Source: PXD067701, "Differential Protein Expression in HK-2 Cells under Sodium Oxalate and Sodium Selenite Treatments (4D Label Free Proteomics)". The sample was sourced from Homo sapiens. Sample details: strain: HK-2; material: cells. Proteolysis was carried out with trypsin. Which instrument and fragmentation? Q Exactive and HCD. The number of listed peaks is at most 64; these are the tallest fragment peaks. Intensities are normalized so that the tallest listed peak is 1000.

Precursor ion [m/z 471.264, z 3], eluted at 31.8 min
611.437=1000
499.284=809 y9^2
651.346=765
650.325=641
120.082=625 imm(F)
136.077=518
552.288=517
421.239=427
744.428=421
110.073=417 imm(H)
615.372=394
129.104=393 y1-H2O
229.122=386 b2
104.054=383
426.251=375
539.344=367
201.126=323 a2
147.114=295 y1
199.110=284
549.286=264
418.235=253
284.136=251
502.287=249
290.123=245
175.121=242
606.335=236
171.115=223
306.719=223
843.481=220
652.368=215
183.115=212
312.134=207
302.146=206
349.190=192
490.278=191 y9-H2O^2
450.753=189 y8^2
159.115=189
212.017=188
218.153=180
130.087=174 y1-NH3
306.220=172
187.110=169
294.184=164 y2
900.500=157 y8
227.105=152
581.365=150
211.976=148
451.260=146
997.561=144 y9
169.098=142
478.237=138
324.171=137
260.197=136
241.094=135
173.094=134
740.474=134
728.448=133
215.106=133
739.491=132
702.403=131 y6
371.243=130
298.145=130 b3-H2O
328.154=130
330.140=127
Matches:
  LDSVPPTAISHFK (99%)
Share of listed intensity explained: 26% | Bonds covered: 6 of 12 | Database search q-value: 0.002 | Peptide ends: one end was not made by the enzyme | Residues whose order the peaks leave open: L1-D2, S3-V4, P6-T7, A8-H11